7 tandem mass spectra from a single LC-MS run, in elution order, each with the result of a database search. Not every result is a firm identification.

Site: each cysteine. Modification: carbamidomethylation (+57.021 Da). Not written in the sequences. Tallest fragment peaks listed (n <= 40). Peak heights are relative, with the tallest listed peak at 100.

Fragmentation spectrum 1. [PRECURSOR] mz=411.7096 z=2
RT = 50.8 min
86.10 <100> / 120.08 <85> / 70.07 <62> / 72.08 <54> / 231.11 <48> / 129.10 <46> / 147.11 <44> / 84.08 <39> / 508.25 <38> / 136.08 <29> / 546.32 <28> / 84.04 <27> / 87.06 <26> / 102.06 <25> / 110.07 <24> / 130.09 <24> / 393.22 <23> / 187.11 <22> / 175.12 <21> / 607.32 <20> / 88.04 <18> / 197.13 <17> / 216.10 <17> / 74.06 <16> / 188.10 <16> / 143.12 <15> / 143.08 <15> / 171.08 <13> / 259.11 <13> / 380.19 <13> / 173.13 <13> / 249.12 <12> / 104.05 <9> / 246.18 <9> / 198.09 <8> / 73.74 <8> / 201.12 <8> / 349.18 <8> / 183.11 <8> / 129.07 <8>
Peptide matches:
  NTVDAFR (98%)
Modifications: none
Identified fragments: immonium V = 72.08, immonium T = 74.06, a1+ = 87.06, immonium D = 88.04, immonium F = 120.08, y1+ = 175.12, a2+ = 188.10, b2-H2O+ = 198.09, b2+ = 216.10, y3+ = 393.22, y4+ = 508.25, y5+ = 607.32

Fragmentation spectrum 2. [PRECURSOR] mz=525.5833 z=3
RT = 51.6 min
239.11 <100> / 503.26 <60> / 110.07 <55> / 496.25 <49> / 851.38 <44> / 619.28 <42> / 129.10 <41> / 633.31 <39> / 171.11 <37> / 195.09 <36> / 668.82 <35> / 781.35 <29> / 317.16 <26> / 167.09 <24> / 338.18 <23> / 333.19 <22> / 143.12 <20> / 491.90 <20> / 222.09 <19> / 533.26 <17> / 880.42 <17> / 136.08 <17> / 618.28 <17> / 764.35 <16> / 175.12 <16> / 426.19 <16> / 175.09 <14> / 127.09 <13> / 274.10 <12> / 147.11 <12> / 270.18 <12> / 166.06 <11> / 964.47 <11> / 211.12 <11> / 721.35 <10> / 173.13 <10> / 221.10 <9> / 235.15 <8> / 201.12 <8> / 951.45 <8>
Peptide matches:
  THVGDTLSMHYTGR (99%)
Modifications: none
Identified fragments: immonium H = 110.07, immonium Y = 136.08, LS-CO internal = 173.13, y1+ = 175.12, LS internal = 201.12, a2+ = 211.12, b2-H2O+ = 221.10, b2+ = 239.11, GDT internal = 274.10, y5++ = 317.16, y3+ = 333.19, b3+ = 338.18, y7++ = 426.19, y13+++ = 491.90, y4+ = 496.25, y9++ = 533.26, y11++ = 619.28, y5+ = 633.31, y12++ = 668.82, y6+ = 764.35, y7+ = 851.38, y8+ = 964.47

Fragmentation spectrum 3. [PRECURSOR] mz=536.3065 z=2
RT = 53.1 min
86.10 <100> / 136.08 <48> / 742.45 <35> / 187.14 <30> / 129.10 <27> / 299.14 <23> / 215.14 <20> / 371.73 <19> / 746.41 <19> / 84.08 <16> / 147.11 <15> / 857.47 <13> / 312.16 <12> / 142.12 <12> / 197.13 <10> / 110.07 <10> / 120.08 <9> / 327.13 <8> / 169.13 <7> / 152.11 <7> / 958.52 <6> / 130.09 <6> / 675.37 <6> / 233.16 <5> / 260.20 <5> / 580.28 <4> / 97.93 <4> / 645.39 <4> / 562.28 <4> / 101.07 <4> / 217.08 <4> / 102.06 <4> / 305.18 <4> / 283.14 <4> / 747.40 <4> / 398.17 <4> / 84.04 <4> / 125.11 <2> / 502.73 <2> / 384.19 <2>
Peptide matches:
  LTDPNATVIK (99%)
Modifications: none
Identified fragments: immonium K-NH3 = 84.08, immonium L/I = 86.10, y1-H2O+ = 129.10, y1-NH3+ = 130.09, y1+ = 147.11, a2+ = 187.14, b2-H2O+ = 197.13, b2+ = 215.14, TD internal = 217.08, y2+ = 260.20, PNA internal = 283.14, b3-H2O+ = 312.16, y7++ = 371.73, PNAT internal = 384.19, DPNA internal = 398.17, y6+ = 645.39, y7+ = 742.45, y8+ = 857.47, y9+ = 958.52

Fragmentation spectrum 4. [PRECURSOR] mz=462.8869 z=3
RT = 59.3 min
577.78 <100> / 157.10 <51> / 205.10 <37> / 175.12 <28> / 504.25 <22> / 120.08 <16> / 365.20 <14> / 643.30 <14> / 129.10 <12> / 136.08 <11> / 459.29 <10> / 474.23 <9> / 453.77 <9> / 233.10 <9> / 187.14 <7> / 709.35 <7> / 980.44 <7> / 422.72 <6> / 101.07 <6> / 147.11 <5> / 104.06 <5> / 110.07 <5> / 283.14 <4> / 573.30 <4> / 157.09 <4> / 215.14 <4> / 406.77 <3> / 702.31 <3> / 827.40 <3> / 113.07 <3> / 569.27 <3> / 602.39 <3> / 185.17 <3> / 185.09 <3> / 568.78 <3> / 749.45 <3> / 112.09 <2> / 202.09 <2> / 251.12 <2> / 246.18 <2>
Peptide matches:
  TMFYDRVPSDR (99%)
Modifications: none
Identified fragments: immonium M = 104.06, immonium F = 120.08, immonium Y = 136.08, y1+ = 175.12, a2+ = 205.10, b2+ = 233.10, y6++ = 365.20, y7++ = 422.72, y4+ = 474.23, y8++ = 504.25, y9-H2O++ = 568.78, y9-NH3++ = 569.27, y5+ = 573.30, y9++ = 577.78, y10++ = 643.30, y7-NH3+ = 827.40

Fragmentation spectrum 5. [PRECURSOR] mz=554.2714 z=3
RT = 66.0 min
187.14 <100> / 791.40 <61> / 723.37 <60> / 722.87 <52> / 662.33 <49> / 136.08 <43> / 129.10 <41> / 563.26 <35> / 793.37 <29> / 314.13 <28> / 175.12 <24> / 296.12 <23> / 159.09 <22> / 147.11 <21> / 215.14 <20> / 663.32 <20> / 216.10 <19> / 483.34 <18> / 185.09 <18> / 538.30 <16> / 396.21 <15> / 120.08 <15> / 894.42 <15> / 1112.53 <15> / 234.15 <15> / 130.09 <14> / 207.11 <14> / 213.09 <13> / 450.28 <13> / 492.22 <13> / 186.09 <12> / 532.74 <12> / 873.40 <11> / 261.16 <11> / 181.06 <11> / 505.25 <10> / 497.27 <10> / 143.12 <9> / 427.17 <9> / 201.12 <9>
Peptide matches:
  QVLHNMSMWTATNK (60%)
Identified fragments: y1-H2O+ = 129.10, y1-NH3+ = 130.09, y1+ = 147.11, immonium W = 159.09, y2+ = 261.16, b6+ = 723.37, b7-NH3+ = 793.37

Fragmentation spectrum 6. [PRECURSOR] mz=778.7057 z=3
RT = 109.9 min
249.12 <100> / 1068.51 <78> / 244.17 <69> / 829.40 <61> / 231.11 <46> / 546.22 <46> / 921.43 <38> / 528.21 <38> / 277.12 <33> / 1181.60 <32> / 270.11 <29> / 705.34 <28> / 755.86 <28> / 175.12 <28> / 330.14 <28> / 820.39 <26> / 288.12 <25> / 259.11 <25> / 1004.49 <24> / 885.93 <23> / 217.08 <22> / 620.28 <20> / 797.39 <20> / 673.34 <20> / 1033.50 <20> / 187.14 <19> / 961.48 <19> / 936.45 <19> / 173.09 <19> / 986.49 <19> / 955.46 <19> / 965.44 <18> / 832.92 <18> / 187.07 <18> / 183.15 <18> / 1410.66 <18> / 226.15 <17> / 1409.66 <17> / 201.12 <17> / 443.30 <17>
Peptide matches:
  EFADTIFTGGNIFTM[+15.9949]DDAKPK (99%)
Modifications: oxidation on M15
Identified fragments: AD internal = 187.07, DT internal = 217.08, y2-H2O+ = 226.15, y2+ = 244.17, a2+ = 249.12, b2-H2O+ = 259.11, ADT-H2O internal = 270.11, b2+ = 277.12, ADT internal = 288.12, b3-H2O+ = 330.14, y4+ = 443.30, b5-H2O+ = 546.22, y6+ = 673.34, y13++ = 705.34, y14++ = 755.86, y7+ = 820.39, y15++ = 829.40, y16++ = 885.93, y8+ = 921.43, y17++ = 936.45, y9+ = 1068.51, y10+ = 1181.60, y13+ = 1409.66, y13+ iso1 = 1410.66

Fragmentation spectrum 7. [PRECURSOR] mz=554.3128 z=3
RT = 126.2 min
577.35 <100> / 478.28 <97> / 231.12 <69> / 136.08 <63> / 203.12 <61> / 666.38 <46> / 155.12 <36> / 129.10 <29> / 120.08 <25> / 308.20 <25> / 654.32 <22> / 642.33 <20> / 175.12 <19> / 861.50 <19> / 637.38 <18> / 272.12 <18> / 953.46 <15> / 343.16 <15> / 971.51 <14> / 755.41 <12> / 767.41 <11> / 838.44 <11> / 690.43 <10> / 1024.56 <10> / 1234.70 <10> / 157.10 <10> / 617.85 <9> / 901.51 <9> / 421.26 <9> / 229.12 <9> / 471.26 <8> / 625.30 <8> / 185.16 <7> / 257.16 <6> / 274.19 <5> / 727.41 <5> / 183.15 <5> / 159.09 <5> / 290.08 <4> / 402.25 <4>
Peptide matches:
  VMVPPLYGNIVGFVR (99%)
Modifications: none
Identified fragments: immonium F = 120.08, VG-CO internal = 129.10, immonium Y = 136.08, VG internal = 157.10, y1+ = 175.12, a2+ = 203.12, b2+ = 231.12, y2-NH3+ = 257.16, y2+ = 274.19, PPL internal = 308.20, y3+ = 421.26, PPLY internal = 471.26, y4+ = 478.28, y5+ = 577.35, y11++ = 617.85, b6+ = 637.38, PPLYGN internal = 642.33, y12++ = 666.38, y6+ = 690.43, y8+ = 861.50, b9+ = 971.51, y9+ = 1024.56, y11+ = 1234.70

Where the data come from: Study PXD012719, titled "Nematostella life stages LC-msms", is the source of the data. Sampled organism(s): Nematostella vectensis. For digestion, trypsin was used. Spectra were recorded on Q Exactive using HCD fragmentation.